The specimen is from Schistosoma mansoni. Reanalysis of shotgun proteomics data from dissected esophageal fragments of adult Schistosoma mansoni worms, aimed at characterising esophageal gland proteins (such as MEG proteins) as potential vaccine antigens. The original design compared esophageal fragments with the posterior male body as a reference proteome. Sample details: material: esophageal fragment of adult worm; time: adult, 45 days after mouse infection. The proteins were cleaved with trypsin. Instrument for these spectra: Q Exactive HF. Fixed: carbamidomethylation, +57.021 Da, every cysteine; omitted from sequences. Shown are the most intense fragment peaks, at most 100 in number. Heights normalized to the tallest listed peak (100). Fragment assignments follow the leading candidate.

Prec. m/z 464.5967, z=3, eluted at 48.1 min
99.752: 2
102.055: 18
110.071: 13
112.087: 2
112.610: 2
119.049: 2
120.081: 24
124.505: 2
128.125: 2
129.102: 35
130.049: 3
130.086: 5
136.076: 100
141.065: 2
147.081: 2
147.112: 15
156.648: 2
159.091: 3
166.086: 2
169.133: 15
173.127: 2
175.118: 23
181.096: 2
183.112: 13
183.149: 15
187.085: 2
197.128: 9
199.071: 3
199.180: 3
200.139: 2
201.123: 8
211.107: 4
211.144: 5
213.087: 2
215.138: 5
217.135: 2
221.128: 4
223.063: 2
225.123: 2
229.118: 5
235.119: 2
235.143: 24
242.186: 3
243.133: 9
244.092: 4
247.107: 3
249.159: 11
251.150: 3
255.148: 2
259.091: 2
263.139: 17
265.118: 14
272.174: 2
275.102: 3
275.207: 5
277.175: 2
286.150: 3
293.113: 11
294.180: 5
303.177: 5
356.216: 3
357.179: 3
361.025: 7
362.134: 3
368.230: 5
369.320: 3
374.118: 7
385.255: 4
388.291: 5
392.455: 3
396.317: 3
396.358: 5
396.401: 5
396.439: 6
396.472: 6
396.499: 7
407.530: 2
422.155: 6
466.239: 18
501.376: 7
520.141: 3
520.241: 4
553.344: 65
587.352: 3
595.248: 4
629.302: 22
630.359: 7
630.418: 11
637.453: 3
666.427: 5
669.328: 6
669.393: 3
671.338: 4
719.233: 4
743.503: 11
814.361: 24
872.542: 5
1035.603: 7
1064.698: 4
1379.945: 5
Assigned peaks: 147.11 (y1+ +K) | 275.21 (y2+ +K) | 388.29 (y3+ +L) | 501.38 (y4+ +L) | 630.42 (y5+ +E) | 743.50 (y6+ +I) | 872.54 (y7+ +E) | 1035.60 (y8+ +Y) | 357.18 (b3+ +LNE) | 520.24 (b4+ +Y) | 129.10 (y1-H2O+) | 130.09 (y1-NH3+) | 211.11 (b2-NH3+) | 200.14 (a2+) | 356.22 (internal IEL) | 422.16 (internal EYE) | 102.06 (immonium E) | 136.08 (immonium Y)
Match: LNEYEIELLKK [0.99]
Mods: none
Bonds covered: 8 of 10
Protein: Malate dehydrogenase (G4VBJ0)
Position in protein: 309-319
Taxon: Schistosoma mansoni
Neutral mass: 1390.768 Da